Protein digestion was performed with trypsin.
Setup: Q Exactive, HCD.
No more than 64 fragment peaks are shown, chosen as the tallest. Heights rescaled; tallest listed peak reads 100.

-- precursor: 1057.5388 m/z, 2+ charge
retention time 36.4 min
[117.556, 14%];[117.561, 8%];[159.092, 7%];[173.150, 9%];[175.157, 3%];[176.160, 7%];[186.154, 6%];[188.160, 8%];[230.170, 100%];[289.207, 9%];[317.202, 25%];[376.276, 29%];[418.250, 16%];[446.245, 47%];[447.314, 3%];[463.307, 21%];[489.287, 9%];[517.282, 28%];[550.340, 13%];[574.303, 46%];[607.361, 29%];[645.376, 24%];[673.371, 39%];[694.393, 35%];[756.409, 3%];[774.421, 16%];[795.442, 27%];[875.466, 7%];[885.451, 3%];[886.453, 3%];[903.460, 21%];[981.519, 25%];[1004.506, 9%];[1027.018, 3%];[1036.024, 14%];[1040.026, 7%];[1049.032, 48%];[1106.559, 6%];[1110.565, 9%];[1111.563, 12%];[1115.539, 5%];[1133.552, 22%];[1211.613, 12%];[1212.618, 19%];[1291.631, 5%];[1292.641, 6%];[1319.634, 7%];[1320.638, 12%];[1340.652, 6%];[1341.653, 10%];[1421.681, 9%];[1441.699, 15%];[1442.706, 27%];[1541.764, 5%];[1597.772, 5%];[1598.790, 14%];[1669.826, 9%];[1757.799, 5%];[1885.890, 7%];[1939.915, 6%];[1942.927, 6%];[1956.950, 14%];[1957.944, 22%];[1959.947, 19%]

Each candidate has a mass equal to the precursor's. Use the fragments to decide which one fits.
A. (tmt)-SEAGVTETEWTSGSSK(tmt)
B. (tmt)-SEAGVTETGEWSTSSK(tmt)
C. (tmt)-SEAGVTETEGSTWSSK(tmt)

A; (tmt)-SEAGVTETEWTSGSSK(tmt). Ion types: b and y; matched: 21 for A, 16 for B and 18 for C.

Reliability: 0.99
Identified fragments: 230.170 (cleaved tag); 1049.032 (precursor-NH3++); 446.245 (b2); 574.303 (b4); 673.371 (b5); 694.393 (y5); 376.276 (y1); 607.361 (y4); 517.282 (b3); 795.442 (y6); 317.202 (b1); 981.519 (y7); 645.376 (a5); 1133.552 (b9); 903.460 (b7); 463.307 (y2); 418.250 (a2); 774.421 (b6); 1441.699 (y11); 550.340 (y3); 1111.563 (y8 isotope); 1211.613 (y9); 1341.653 (y10 isotope); 1110.565 (y8); 489.287 (a3); 289.207 (a1); 1004.506 (b8); 875.466 (a7); 1319.634 (b10); 159.092 (Imm-W); 1340.652 (y10); 1292.641 (a10 isotope); 1115.539 (b9-H2O); 1291.631 (a10); 886.453 (b7-H2O isotope); 885.451 (b7-H2O); 756.409 (b6-H2O)